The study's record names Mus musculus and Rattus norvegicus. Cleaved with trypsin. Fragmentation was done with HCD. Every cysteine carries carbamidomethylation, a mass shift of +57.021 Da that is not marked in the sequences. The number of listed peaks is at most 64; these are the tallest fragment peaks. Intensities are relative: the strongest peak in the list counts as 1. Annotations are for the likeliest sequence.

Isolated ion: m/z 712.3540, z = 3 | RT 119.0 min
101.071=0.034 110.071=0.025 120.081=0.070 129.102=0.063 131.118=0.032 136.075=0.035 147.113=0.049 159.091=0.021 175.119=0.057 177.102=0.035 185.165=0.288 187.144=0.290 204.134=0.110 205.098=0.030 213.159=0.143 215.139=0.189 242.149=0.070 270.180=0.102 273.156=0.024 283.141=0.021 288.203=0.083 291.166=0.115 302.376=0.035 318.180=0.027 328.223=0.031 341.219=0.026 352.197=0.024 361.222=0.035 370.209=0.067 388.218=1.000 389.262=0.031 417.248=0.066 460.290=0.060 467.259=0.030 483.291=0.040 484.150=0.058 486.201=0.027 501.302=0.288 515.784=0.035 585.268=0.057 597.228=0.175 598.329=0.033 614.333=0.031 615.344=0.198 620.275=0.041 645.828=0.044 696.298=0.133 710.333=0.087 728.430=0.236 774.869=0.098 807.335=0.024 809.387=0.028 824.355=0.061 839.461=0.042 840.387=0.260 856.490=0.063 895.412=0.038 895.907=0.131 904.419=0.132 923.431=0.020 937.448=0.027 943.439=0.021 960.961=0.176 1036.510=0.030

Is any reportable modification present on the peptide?
No.

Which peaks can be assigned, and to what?
y1 = 175.119, y2 = 288.203, y3 = 417.248, y8 2+ = 515.784, y10 2+ = 645.828, y12 2+ = 774.869, y13 2+ = 840.387, y14 2+ = 904.419, y15 2+ = 960.961, b2 = 215.139, b3 = 328.223, y14-H2O 2+ = 895.412, y14-NH3 2+ = 895.907, a2 = 187.144, imm. Q = 101.071

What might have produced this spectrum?
TLLQMEEMESQIREEIR
Confidence in the match: very high, 99%

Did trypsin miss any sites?
1 skipped, after R13.